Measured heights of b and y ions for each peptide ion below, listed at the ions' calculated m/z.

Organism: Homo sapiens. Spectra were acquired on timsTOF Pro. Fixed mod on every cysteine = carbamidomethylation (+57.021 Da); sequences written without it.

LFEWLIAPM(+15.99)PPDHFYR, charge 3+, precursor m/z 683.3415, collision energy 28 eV
-----
576.282  35 <b4>
588.269  100 <y9++>
623.787  86 <y10++>
680.329  66 <y11++>
689.366  49 <b5>
736.871  90 <y12++>
931.442  83 <y7>
-----

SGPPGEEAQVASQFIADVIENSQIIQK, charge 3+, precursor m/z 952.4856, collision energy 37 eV
-----
275.171  100 <y2>
388.255  39 <y3>
480.261  58 <y8++>
501.340  42 <y4>
525.230  18 <b6>
536.803  34 <y9++>
629.398  37 <y5>
654.273  13 <b7>
716.430  34 <y6>
725.310  23 <b8>
830.473  23 <y7>
853.369  7 <b9>
952.437  44 <b10>
952.510  36 <y17++>
959.516  44 <y8>
1002.044  3 <y18++>
1023.474  36 <b11>
1072.600  17 <y9>
1110.506  16 <b12>
1171.668  39 <y10>
1238.565  13 <b13>
1286.695  27 <y11>
1357.732  14 <y12>
1385.633  15 <b14>
-----

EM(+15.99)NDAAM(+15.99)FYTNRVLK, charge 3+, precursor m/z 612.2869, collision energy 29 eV
-----
277.085  48 <b2>
359.265  44 <y3>
365.732  55 <y6++>
447.264  79 <y7++>
506.155  41 <b4>
515.366  57 <y4>
520.798  51 <y8++>
577.192  55 <b5>
594.316  73 <y9++>
629.409  63 <y5>
629.834  72 <y10++>
648.229  25 <b6>
665.353  77 <y11++>
722.866  35 <y12++>
730.457  100 <y6>
779.888  76 <y13++>
795.265  68 <b7>
893.520  37 <y7>
1040.589  53 <y8>
1187.624  51 <y9>
-----

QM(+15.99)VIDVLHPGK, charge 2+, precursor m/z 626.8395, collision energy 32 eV
-----
276.101  45 <b2>
301.187  64 <y3>
375.170  69 <b3>
438.246  34 <y4>
488.254  40 <b4>
551.330  29 <y5>
603.281  30 <b5>
650.398  83 <y6>
702.349  28 <b6>
765.425  100 <y7>
815.433  47 <b7>
878.509  84 <y8>
952.492  18 <b8>
977.578  76 <y9>
-----

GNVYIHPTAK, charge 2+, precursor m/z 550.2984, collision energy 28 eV
-----
218.150  37 <y2>
271.140  22 <b3>
319.198  42 <y3>
416.250  37 <y4>
434.203  44 <b4>
547.287  21 <b5>
553.309  63 <y5>
666.393  39 <y6>
684.346  20 <b6>
829.457  100 <y7>
928.525  21 <y8>
953.484  38 <b9>
-----

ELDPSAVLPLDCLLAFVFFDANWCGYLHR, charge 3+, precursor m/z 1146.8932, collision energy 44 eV
-----
455.214  47 <b4>
496.232  15 <y7++>
542.246  43 <b5>
588.325  19 <y4>
588.772  30 <y9++>
613.283  36 <b6>
645.347  25 <y5>
712.351  37 <b7>
719.820  34 <y11++>
805.377  24 <y6>
825.435  100 <b8>
991.457  3 <y7>
1105.500  31 <y8>
1145.040  27 <y18++>
1259.096  24 <y20++>
1307.622  14 <y21++>
1364.164  21 <y22++>
1413.698  18 <y23++>
1541.259  6 <y26++>
1585.700  15 <y12>
-----

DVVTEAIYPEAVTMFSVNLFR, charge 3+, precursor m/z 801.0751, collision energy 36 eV
-----
314.171  65 <b3>
322.187  41 <y2>
415.219  66 <b4>
435.271  46 <y3>
507.265  71 <y8++>
544.261  53 <b5>
549.314  71 <y4>
615.298  27 <b6>
648.383  60 <y5>
728.383  49 <b7>
735.415  64 <y6>
755.890  100 <y13++>
837.421  35 <y14++>
882.483  49 <y7>
891.446  77 <b8>
1013.524  55 <y8>
1114.571  25 <y9>
1117.541  37 <b10>
1213.640  58 <y10>
1284.677  15 <y11>
1413.719  38 <y12>
-----

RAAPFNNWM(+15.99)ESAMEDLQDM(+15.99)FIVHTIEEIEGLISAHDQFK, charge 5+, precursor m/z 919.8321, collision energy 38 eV
-----
299.183  42 <b3>
386.198  44 <b7++>
473.243  100 <y8++>
479.238  49 <b8++>
537.267  21 <y4>
543.304  17 <b5>
558.296  26 <y10++>
617.277  34 <b10++>
657.347  35 <b6>
660.793  37 <b11++>
674.326  50 <y5>
696.312  38 <b12++>
743.880  3 <y13++>
771.390  20 <b7>
808.402  41 <y14++>
826.353  29 <b14++>
832.395  8 <y7>
940.409  45 <b16++>
945.479  23 <y8>
957.469  33 <b8>
1104.504  17 <b9>
1115.584  21 <y10>
1244.627  16 <y11>
1472.724  8 <y25++>
1602.765  35 <y27++>
-----

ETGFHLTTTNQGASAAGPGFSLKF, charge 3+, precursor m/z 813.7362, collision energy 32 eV
-----
426.734  31 <y8++>
494.297  49 <y4>
541.287  38 <y11++>
551.762  62 <b10++>
572.246  25 <b5>
605.317  79 <y13++>
615.791  81 <b11++>
641.366  4 <y5>
644.302  100 <b12++>
679.820  70 <b13++>
685.330  35 <b6>
698.387  8 <y6>
723.336  41 <b14++>
726.367  18 <y15++>
758.855  41 <b15++>
776.891  56 <y16++>
786.378  33 <b7>
794.374  61 <b16++>
795.440  42 <y7>
822.884  22 <b17++>
852.461  55 <y8>
877.939  35 <y18++>
887.426  36 <b8>
923.499  27 <y9>
934.481  33 <y19++>
988.473  32 <b9>
994.536  16 <y10>
1016.972  20 <b21++>
1073.514  21 <b22++>
1081.568  32 <y11>
1102.516  29 <b10>
1152.605  20 <y12>
1209.626  53 <y13>
1230.575  18 <b11>
-----